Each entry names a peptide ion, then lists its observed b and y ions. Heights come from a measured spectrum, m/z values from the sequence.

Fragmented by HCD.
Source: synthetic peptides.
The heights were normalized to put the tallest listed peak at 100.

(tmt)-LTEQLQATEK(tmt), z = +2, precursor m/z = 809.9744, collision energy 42
343.254, 80 b1
376.276, 62 y1
444.302, 48 b2
505.318, 28 y2
573.345, 84 b3
606.366, 33 y3
677.403, 37 y4
701.403, 100 b4
805.462, 18 y5
814.487, 36 b5
918.546, 11 y6
942.546, 31 b6
1013.583, 9 b7
1046.604, 4 y7
1114.631, 3 b8
1175.647, 2 y8
1243.673, 2 b9
1276.695, 4 y9

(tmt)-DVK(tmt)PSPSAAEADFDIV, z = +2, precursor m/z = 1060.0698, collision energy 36
231.170, 6 y2
345.197, 21 b1
346.197, 2 y3
444.266, 9 b2
620.869, 40 b8^2
656.387, 43 b9^2
720.909, 72 b10^2
756.427, 27 b11^2
801.523, 35 b3
813.941, 100 b12^2
887.475, 9 b13^2
887.975, 6 y15^2
898.576, 2 b4
944.988, 90 b14^2
985.608, 9 b5
1001.530, 3 b15^2
1169.693, 3 b7
1240.730, 4 b8
1311.767, 4 b9
1318.616, 1 y13
1440.810, 3 b10
1626.874, 2 b12

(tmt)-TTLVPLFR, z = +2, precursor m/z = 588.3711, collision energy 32
175.119, 54 y1
322.187, 4 y2
331.218, 16 b1
432.266, 7 b2
532.324, 18 y4
545.350, 34 b3
631.393, 11 y5
644.418, 100 b4
744.477, 9 y6
845.524, 29 y7
854.555, 30 b6
1001.623, 16 b7

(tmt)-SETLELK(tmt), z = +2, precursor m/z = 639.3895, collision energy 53
317.202, 58 b1
376.276, 45 y1
446.245, 100 b2
489.360, 24 y2
547.292, 76 b3
618.402, 8 y3
660.377, 28 b4
731.486, 5 y4
789.419, 17 b5

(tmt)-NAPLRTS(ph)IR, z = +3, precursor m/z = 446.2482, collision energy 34
175.119, 47 y1
288.203, 46 y2
344.213, 19 b1
391.248, 25 b5^2
415.250, 100 b2
441.772, 4 b6^2
512.303, 6 b3
625.387, 11 b4

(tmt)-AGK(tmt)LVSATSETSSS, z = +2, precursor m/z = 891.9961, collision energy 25
193.082, 3 y2
280.114, 2 y3
301.207, 7 b1
358.229, 1 b2
381.162, 6 y4
510.204, 2 y5
543.358, 12 b7^2
593.882, 22 b8^2
597.236, 3 y6
637.398, 12 b9^2
698.284, 4 y7
701.919, 70 b10^2
715.487, 4 b3
752.443, 86 b11^2
769.321, 2 y8
795.959, 87 b12^2
828.571, 5 b4
839.475, 100 b13^2
856.353, 7 y9
927.639, 19 b5
955.421, 1 y10
1014.671, 4 b6
1085.708, 4 b7
1186.756, 4 b8
1273.788, 2 b9
1402.831, 3 b10
1482.785, 2 y13

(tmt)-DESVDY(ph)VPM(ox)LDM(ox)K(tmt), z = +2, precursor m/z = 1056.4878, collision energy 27
345.197, 40 b1
376.276, 18 y1
474.240, 42 b2
523.311, 100 y2
561.272, 22 b3
638.338, 21 y3
660.340, 39 b4
751.422, 13 y4
775.367, 87 b5
995.510, 77 y6
1018.397, 29 b6
1094.579, 8 y7
1117.465, 89 b7
1214.518, 3 b8
1337.608, 15 y8
1361.553, 4 b9
1452.635, 6 y9
1589.664, 10 b11